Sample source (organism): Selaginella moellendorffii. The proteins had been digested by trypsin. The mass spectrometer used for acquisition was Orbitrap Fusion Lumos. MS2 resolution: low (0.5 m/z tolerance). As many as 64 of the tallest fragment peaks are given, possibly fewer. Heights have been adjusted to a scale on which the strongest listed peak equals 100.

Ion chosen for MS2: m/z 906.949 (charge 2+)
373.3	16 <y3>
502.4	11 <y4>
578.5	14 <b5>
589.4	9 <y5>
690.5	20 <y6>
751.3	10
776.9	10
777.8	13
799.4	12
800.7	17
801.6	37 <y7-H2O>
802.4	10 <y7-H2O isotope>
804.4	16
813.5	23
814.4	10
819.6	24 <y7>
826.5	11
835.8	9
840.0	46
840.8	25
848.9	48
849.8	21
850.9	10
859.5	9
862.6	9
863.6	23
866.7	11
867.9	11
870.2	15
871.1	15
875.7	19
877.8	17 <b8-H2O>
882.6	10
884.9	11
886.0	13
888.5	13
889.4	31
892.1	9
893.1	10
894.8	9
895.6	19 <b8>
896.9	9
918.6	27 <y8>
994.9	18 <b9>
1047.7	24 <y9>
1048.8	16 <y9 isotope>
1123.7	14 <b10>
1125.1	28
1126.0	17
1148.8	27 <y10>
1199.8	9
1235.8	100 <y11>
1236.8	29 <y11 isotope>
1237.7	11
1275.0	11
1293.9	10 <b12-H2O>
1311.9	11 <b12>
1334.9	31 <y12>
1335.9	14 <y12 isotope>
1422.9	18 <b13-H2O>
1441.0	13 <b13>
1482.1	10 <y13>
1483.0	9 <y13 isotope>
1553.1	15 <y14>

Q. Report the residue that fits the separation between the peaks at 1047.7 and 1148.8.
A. The observed gap, 101.1, agrees with the residue mass of threonine (T), 101.0.

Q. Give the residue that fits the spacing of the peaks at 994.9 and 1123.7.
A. Difference 128.8, in line with glutamate (E) (residue mass 129.0).

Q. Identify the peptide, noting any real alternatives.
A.
* FIAFVSTEVETSEPEK (confidence 99%)

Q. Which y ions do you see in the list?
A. y3, y4, y5, y6, y7, y8, y9, y10, y11, y12, y13 and y14.

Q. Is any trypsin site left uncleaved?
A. There are none.